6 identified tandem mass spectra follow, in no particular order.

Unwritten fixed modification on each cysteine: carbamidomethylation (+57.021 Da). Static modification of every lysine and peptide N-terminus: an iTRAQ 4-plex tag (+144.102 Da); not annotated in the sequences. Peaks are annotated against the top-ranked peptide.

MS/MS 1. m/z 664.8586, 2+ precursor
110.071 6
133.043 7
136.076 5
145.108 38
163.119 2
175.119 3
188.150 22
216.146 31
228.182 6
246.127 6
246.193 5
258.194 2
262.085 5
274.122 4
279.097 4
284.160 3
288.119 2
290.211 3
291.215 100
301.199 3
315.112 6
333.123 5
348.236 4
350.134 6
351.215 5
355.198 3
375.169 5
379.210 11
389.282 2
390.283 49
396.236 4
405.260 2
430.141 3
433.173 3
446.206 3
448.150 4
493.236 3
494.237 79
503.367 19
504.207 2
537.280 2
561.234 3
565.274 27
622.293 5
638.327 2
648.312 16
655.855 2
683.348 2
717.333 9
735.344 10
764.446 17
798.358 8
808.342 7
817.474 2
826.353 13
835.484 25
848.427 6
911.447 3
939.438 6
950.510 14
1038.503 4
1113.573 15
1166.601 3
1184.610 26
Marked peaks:
291.22 y1 +K
390.28 y2 +V
503.37 y3 +L
764.45 y5 +TC
835.48 y6 +A
950.51 y7 +D
1113.57 y8 +Y
216.15 b1 +A
379.21 b2 +Y
494.24 b3 +D
565.27 b4 +A
826.35 b6 +TC
939.44 b7 +L
1038.50 b8 +V
817.47 y6-18
648.31 b5-18
808.34 b6-18
188.15 a1
351.22 a2
537.28 a4
798.36 a6
911.45 a7
655.86 precursor-18^2+
246.13 internal-CL-28
262.09 internal-TC
274.12 internal-CL
279.10 internal-YD
288.12 internal-DAT
315.11 internal-ATC-18
333.12 internal-ATC
350.13 internal-YDA
375.17 internal-TCL
446.21 internal-ATCL
448.15 internal-DATC
133.04 immonium C(cam)
136.08 immonium Y
145.11 intact tag
Ranking:
  AYDATCLVK [99%]
PTMs: only the fixed ones | Calculated monoisotopic mass: 1327.7050 Da | Precursor error: -1.7 ppm | Explained intensity: 82% | Backbone bonds with an ion: 7 of 8

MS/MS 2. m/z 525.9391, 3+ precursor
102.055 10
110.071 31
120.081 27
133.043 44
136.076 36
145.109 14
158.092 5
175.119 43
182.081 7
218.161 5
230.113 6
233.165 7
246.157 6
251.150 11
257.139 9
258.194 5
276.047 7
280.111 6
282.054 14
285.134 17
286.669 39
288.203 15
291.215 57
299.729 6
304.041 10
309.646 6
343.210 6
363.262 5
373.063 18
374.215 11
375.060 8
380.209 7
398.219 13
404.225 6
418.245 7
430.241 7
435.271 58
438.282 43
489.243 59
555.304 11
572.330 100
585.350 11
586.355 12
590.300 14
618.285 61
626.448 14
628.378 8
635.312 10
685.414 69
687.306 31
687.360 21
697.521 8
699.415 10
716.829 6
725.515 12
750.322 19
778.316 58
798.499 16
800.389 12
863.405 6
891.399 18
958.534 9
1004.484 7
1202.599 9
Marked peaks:
175.12 y1 +R
288.20 y2 +L
435.27 y3 +F
572.33 y4 +H
286.67 y4^2+
685.41 y5 +L
343.21 y5^2+
798.50 y6 +I
958.53 y7 +C
1202.60 y9 +DE
246.16 b1 +T
374.22 b2 +Q
489.24 b3 +D
618.29 b4 +E
778.32 b5 +C
891.40 b6 +I
1004.48 b7 +L
158.09 y1-17
418.25 y3-17
555.30 y4-17
218.16 a1
750.32 a5
863.41 a6
251.15 internal-LH
257.14 internal-HF-28
285.13 internal-HF
398.22 internal-LHF
102.06 immonium E
110.07 immonium H
120.08 immonium F
133.04 immonium C(cam)
145.11 intact tag
Ranking:
  TQDECILHFLR [99%]
PTMs: only the fixed ones | Calculated monoisotopic mass: 1574.7997 Da | Precursor error: -2.7 ppm | Explained intensity: 65% | Backbone bonds with an ion: 10 of 10

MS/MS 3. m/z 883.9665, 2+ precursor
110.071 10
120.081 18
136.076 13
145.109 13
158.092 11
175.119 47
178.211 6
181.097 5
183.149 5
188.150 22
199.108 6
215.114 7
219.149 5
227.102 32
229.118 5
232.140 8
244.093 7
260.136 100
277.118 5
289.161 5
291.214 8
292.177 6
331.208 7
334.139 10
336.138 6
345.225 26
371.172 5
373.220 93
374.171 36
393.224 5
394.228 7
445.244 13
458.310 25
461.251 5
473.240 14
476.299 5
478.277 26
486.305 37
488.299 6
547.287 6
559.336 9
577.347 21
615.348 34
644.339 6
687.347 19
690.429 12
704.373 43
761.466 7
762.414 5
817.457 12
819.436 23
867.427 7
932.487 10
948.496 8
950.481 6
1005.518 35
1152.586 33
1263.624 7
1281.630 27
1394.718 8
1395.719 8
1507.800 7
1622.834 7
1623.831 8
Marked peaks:
175.12 y1 +R
232.14 y2 +G
331.21 y3 +V
478.28 y4 +F
704.37 y6 +PE
817.46 y7 +I
948.50 y8 +M
1005.52 y9 +G
1152.59 y10 +F
1281.63 y11 +E
1394.72 y12 +I
1507.80 y13 +L
260.14 b1 +D
373.22 b2 +L
486.31 b3 +I
615.35 b4 +E
762.41 b5 +F
819.44 b6 +G
950.48 b7 +M
158.09 y1-17
215.11 y2-17
461.25 y4-17
687.35 y6-17
1263.62 y11-18
345.23 a2
458.31 a3
199.11 internal-PE-28
227.10 internal-PE
277.12 internal-EF
334.14 internal-EFG
336.14 internal-FGM
374.17 internal-PEF
473.24 internal-PEFV
120.08 immonium F
145.11 intact tag
1395.72 y12 iso1
Ranking:
  DLIEFGMIPEFVGR [99%]
PTMs: only the fixed ones | Calculated monoisotopic mass: 1765.9195 Da | Precursor error: -0.6 ppm | Explained intensity: 78% | Backbone bonds with an ion: 12 of 13

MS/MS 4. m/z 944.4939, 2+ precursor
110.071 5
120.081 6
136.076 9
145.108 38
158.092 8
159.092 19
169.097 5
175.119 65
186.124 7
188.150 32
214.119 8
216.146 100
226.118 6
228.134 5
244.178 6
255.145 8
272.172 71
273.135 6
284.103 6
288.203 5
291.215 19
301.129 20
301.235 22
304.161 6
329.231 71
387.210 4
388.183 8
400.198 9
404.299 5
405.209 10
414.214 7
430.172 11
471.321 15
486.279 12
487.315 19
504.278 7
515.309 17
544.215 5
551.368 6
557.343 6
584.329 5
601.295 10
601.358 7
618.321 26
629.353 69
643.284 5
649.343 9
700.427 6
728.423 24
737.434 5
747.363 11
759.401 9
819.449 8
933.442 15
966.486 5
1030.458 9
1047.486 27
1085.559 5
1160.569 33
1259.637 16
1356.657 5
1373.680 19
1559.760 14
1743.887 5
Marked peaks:
175.12 y1 +R
304.16 y2 +E
405.21 y3 +T
504.28 y4 +V
618.32 y5 +N
747.36 y6 +E
933.44 y7 +W
1047.49 y8 +N
1160.57 y9 +I
1259.64 y10 +V
1373.68 y11 +N
1559.76 y12 +W
216.15 b1 +A
329.23 b2 +I
515.31 b3 +W
629.35 b4 +N
728.42 b5 +V
158.09 y1-17
388.18 y3-17
601.30 y5-17
1030.46 y8-17
1356.66 y11-17
188.15 a1
301.24 a2
487.32 a3
601.36 a4
700.43 a5
186.12 internal-NV-28
214.12 internal-NV
228.13 internal-IN
273.14 internal-WN-28
301.13 internal-WN
400.20 internal-WNV
414.21 internal-IWN
430.17 internal-NWE
544.22 internal-NWEN
159.09 immonium W
145.11 intact tag
Ranking:
  AIWNVINWENVTER [99%]
PTMs: only the fixed ones | Calculated monoisotopic mass: 1886.9761 Da | Precursor error: -1.5 ppm | Explained intensity: 76% | Backbone bonds with an ion: 13 of 13

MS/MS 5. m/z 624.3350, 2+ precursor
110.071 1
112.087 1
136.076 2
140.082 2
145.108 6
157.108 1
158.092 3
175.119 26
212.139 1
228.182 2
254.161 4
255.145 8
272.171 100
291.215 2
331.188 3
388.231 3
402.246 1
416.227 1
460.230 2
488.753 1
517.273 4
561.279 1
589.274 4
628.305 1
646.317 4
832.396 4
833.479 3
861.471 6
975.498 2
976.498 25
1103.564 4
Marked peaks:
175.12 y1 +R
272.17 y2 +P
331.19 b1 +W
460.23 b2 +E
589.27 b3 +E
861.47 b4 +K
976.50 b5 +D
488.75 b5^2+
157.11 y1-18
158.09 y1-17
254.16 y2-18
255.15 y2-17
561.28 a3
833.48 a4
388.23 internal-KD
402.25 internal-EK
517.27 internal-EKD
646.32 internal-EEKD
112.09 immonium R-17
145.11 intact tag
Ranking:
  WEEKDPR [99%]
PTMs: only the fixed ones | Calculated monoisotopic mass: 1246.6550 Da | Precursor error: +0.4 ppm | Explained intensity: 90% | Backbone bonds with an ion: 6 of 6

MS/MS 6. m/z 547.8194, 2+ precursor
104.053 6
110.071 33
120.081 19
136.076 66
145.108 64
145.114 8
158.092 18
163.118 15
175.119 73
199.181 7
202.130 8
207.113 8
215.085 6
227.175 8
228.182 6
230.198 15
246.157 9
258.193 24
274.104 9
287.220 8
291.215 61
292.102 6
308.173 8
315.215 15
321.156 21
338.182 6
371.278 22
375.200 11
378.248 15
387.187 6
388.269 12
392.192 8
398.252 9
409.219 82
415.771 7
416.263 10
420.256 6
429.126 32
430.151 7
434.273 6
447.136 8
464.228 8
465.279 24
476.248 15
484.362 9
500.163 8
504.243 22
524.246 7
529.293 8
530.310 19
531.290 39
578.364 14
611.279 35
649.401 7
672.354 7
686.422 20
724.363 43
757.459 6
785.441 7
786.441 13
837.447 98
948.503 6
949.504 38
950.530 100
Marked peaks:
175.12 y1 +R
338.18 y2 +Y
409.22 y3 +A
524.25 y4 +D
611.28 y5 +S
724.36 y6 +I
837.45 y7 +L
258.19 b1 +I
371.28 b2 +L
484.36 b3 +I
686.42 b5 +SD
757.46 b6 +A
158.09 y1-17
321.16 y2-17
392.19 y3-17
230.20 a1
199.18 internal-LI-28
227.18 internal-LI
274.10 internal-SDA
387.19 internal-ISDA
136.08 immonium Y
145.11 intact tag
Ranking:
  ILISDAYR [99%]
PTMs: only the fixed ones | Calculated monoisotopic mass: 1093.6253 Da | Precursor error: -1.0 ppm | Explained intensity: 49% | Backbone bonds with an ion: 7 of 7

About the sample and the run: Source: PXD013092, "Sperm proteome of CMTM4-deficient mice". organism=Mus musculus. The sample: material: sperm; itraq mix: Cmtm4 knockout and wild type. The digesting enzyme was trypsin. The data come from Q Exactive.